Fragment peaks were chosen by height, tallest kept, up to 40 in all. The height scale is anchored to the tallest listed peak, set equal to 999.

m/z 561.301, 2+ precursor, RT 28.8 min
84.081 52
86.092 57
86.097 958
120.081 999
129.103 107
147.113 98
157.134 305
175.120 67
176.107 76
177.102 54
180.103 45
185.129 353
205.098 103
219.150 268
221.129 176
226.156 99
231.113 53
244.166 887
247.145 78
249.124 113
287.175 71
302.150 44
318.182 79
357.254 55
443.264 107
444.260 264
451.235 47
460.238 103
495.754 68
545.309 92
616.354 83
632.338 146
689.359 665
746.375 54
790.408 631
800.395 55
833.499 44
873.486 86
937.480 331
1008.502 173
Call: IAFTGSTPTAR [0.99]
Elemental formula: C49H80N14O16 | Backbone bonds with an ion: 8 of 10 | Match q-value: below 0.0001 | Order not shown by the fragments: P8-A10
Explained peaks:
- 86.097: Imm-L/I
- 120.081: Imm-F
- 157.134: a2
- 175.120: y1
- 185.129: b2
- 221.129: internal FT-28
- 231.113: internal FT-18
- 249.124: internal FT
- 444.260: y4
- 460.238: y9-18^2+
- 495.754: y10-18^2+
- 545.309: y5
- 632.338: y6
- 689.359: y7
- 790.408: y8
- 937.480: y9
- 1008.502: y10

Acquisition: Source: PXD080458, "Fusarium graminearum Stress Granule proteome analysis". Sample source (organism): Fusarium graminearum. Experimental condition: extract: stress granule-enriched fraction. Proteolysis was carried out with trypsin. Measured on Q Exactive.